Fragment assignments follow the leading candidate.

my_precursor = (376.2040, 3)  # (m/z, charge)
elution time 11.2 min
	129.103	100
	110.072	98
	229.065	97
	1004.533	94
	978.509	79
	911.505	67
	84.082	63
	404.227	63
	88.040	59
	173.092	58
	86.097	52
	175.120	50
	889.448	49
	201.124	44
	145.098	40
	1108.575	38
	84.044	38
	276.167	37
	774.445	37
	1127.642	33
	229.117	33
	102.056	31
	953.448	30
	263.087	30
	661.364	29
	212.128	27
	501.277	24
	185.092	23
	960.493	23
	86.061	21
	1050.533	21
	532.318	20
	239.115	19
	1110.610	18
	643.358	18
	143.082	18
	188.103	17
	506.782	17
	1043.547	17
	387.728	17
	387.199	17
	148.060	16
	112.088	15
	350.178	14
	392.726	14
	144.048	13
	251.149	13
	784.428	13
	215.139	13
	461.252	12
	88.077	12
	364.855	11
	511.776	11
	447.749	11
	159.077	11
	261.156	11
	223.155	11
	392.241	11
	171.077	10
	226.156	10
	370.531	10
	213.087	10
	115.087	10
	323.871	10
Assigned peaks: y1 175.120, y2 276.167, y3 404.227, y4 532.318, y5 661.364, y6 774.445, y6++ 387.728, y7 911.505, y8++ 506.782, y3-NH3 387.199, y5-H2O 643.358, a2 188.103, precursor-NH3+++ 370.531, imm(E-H2O) 84.044, imm(K-NH3) 84.082, imm(L/I) 86.097, imm(E) 102.056, imm(H) 110.072, imm(R-NH3) 112.088
Assignment: NTHLEKQTR
Confidence: 99%
Modifications: none
Chemical formula: C46H79N17O16
Precursor mass error: +1.0 ppm
Explained intensity: 36%
Bonds covered: 8 of 8
Protein: Sodium channel and clathrin linker 1 (SCLT1, Q96NL6)
Location: 305-313
Measured neutral mass: 1125.590 Da
Order not shown by the fragments: none

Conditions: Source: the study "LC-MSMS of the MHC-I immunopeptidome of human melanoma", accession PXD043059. Species sampled: Homo sapiens. Conditions of this sample: extract: MHC class I immunoprecipitated peptides. Undigested sample; no protease applied. Instrument for these spectra: orbitrap.